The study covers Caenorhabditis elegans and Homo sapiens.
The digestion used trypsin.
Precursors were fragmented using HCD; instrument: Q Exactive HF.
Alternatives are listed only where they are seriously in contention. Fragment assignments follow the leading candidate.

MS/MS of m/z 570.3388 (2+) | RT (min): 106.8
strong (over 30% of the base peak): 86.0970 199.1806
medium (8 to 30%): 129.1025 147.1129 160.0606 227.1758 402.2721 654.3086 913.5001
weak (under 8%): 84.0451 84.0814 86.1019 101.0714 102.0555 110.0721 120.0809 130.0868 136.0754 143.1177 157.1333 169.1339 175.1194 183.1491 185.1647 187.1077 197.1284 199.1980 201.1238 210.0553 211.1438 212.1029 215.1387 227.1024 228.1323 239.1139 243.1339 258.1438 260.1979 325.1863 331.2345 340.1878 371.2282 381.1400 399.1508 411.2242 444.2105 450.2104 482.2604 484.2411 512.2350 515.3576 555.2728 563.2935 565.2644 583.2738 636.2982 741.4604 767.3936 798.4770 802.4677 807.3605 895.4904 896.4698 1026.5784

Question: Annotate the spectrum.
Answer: 147.1129 -> y1 | 260.1979 -> y2 | 331.2345 -> y3 | 402.2721 -> y4 | 515.3576 -> y5 | 741.4604 -> y7 | 371.2282 -> y7^2 | 798.4770 -> y8 | 913.5001 -> y9 | 1026.5784 -> y10 | 227.1758 -> b2 | 129.1025 -> y1-H2O | 130.0868 -> y1-NH3 | 895.4904 -> y9-H2O | 896.4698 -> y9-NH3 | 199.1806 -> a2 | 215.1387 -> int EL-CO | 227.1024 -> int PE | 243.1339 -> int EL | 340.1878 -> int PEL | 399.1508 -> int N(+0.98)GPE | 411.2242 -> int PELA | 482.2604 -> int PELAA | 84.0451 -> Imm-E-H2O | 84.0814 -> Imm-K-NH3 | 86.0970 -> Imm-L/I | 102.0555 -> Imm-E

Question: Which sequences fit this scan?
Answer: LIN(+0.98)GPELAALK, 99%

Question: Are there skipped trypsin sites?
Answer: None present.